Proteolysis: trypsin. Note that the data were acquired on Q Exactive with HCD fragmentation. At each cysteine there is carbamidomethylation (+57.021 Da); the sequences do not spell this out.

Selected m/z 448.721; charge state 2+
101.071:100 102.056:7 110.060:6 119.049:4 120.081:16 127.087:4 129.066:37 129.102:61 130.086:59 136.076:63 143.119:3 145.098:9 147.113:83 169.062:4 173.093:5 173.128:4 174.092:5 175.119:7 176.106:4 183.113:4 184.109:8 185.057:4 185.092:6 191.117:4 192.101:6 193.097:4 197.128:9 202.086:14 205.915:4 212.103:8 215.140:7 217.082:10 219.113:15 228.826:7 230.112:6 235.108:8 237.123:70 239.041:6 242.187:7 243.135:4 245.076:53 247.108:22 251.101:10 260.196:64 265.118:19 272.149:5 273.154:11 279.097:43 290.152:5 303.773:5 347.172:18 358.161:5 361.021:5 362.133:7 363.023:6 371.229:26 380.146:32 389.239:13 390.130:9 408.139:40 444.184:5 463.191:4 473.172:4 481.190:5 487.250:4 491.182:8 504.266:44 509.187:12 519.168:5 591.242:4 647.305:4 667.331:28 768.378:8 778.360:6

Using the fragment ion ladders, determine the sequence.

For the precursor at m/z 448.721 in charge state 2+, the neutral mass is 895.427 Da.

The y-ion series, read from the C-terminus, with a start of 19.018 (water plus a proton):
y1 147.113: +128.095 = K
y2 260.196: +113.083 = L/I
y3 389.239: +129.043 = E
y4 504.266: +115.027 = D
y5 667.331: +163.065 = Y
y6 768.378: +101.047 = T
Mass difference, last y ion to MH+: 128.06 = a gap, perhaps Q, or A + G

Beginning at a proton (1.007), read the b ions from the N-terminus:
b? 129.066: +128.059 = a gap, perhaps Q, or A + G
b? 230.112: +101.046 = T

Sequence with mass gaps: [gap 128.059]TYDELK. L = Leu or Ile.

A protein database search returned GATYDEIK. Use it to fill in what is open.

Gap 128.059 -> GA (128.059)
The peptide's calculated mass is 895.429 Da.

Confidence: 99%
Matched peaks: 147.113 is y1, 260.196 is y2, 389.239 is y3, 504.266 is y4, 667.331 is y5, 768.378 is y6, 129.066 is b2, 230.112 is b3, 129.102 is y1-H2O, 130.086 is y1-NH3, 242.187 is y2-H2O, 371.229 is y3-H2O, 212.103 is b3-H2O, 101.071 is a2, 145.098 is int(AT-CO), 173.093 is int(AT), 215.140 is int(EI-CO), 217.082 is int(DE-CO), 237.123 is int(TY-CO), 243.135 is int(EI), 245.076 is int(DE), 247.108 is int(TY-H2O), 251.101 is int(YD-CO), 265.118 is int(TY), 279.097 is int(YD), 358.161 is int(DEI), 362.133 is int(TYD-H2O), 380.146 is int(TYD), 390.130 is int(YDE-H2O), 408.139 is int(YDE), 509.187 is int(TYDE), 102.056 is E immonium, 136.076 is Y immonium